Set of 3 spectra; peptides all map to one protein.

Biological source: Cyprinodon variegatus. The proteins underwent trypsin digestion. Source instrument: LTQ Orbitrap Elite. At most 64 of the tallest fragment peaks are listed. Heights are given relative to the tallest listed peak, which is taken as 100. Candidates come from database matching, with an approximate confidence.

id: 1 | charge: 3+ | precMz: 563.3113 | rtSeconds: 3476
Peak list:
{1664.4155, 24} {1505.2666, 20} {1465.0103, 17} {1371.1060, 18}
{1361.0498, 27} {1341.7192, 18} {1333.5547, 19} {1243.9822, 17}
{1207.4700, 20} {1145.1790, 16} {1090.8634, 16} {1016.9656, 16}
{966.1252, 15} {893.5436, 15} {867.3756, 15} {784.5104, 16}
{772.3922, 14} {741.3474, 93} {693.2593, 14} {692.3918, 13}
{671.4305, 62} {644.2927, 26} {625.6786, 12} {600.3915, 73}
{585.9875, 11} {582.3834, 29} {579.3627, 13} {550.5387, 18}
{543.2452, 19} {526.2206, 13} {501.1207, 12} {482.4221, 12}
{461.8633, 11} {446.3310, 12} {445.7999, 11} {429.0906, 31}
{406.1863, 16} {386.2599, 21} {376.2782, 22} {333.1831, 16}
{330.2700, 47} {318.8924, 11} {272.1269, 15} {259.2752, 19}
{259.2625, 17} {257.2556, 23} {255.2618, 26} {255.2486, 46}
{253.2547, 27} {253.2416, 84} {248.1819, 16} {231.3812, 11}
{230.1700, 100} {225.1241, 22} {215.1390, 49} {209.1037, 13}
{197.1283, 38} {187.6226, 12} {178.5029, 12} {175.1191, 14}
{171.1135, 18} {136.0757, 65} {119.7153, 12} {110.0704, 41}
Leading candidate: ELK(tmt)ALYPTHAC(cam)R
Match confidence: confident
Fragment ions:
  110.07 imm H
  136.08 imm Y
  175.12 y1
  215.14 a2
  225.12 b2-H2O
  230.17 cleaved tag
  272.13 y4²⁺
  406.19 y3
  526.22 y4-NH3
  543.25 y4
  582.38 b3-H2O
  600.39 b3
  644.29 y5
  671.43 b4
  741.35 y6
  784.51 b5

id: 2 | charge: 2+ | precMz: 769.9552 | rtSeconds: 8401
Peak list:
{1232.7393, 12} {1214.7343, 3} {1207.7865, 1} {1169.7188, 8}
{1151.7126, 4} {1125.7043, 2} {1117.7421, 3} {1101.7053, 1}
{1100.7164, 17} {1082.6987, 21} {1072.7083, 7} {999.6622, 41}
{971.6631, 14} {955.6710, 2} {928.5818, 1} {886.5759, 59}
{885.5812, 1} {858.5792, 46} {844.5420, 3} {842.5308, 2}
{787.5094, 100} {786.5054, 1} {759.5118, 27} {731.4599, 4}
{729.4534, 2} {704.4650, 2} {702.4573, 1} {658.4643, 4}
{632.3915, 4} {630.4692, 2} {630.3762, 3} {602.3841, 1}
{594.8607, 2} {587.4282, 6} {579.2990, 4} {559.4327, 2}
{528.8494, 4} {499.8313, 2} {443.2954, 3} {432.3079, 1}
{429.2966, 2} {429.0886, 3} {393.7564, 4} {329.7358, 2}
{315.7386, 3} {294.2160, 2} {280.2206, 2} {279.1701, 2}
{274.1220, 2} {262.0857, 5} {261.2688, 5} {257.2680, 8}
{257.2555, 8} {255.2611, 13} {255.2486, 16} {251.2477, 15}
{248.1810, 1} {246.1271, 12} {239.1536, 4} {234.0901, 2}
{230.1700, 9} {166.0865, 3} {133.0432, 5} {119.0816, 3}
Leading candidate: (tmt)-K(tmt)AEVITC(cam)LF
Match confidence: confident
Fragment ions:
  133.04 imm C(cam)
  166.09 y1
  230.17 cleaved tag
  234.09 TC(cam)-CO internal
  246.13 C(cam)L-CO internal
  262.09 TC(cam) internal
  274.12 C(cam)L internal
  279.17 y2
  559.43 a1
  587.43 b1
  630.47 a2
  658.46 b2
  759.51 a3
  787.51 b3
  858.58 a4
  886.58 b4
  971.66 a5
  999.66 b5
  1072.71 a6
  1082.70 b6-H2O
  1100.72 b6

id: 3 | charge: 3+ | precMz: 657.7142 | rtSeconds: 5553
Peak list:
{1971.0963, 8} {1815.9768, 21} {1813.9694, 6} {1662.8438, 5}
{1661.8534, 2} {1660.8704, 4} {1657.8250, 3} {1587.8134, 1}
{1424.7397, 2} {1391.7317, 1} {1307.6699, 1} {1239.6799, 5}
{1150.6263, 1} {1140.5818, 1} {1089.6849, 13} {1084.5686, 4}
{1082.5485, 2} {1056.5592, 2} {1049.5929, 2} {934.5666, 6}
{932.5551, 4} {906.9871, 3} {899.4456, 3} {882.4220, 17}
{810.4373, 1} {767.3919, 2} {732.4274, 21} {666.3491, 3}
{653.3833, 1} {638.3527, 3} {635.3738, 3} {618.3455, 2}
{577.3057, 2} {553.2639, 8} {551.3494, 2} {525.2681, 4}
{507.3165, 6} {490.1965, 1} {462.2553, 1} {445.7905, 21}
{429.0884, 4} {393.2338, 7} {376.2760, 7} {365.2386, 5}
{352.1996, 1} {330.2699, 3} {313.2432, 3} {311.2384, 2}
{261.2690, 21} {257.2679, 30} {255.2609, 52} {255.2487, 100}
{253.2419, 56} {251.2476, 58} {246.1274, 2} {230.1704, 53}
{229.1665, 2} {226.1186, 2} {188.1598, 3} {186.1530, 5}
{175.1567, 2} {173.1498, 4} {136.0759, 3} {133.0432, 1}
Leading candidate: (tmt)-YC(cam)LTDK(tmt)PQMK(tmt)
Match confidence: fairly confident
Fragment ions:
  133.04 imm C(cam)
  136.08 imm Y
  230.17 cleaved tag
  365.24 a1
  376.28 y1
  393.23 b1
  507.32 y2
  525.27 a2
  553.26 b2
  618.35 y3-NH3
  635.37 y3
  638.35 a3
  653.38 y7²⁺
  666.35 b3
  732.43 y4
  767.39 b4
  882.42 b5
  1089.68 y5
  1239.68 b6
  1971.10 precursor

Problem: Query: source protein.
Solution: Phenylalanine-4-hydroxylase (A0A3Q2D4E9).

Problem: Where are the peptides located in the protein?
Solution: KAEVITCLF (56-64), ELKALYPTHACR (218-229), YCLTDKPQMK (381-390).

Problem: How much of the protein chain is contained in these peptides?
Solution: 31 of 477 residues, which is 6%.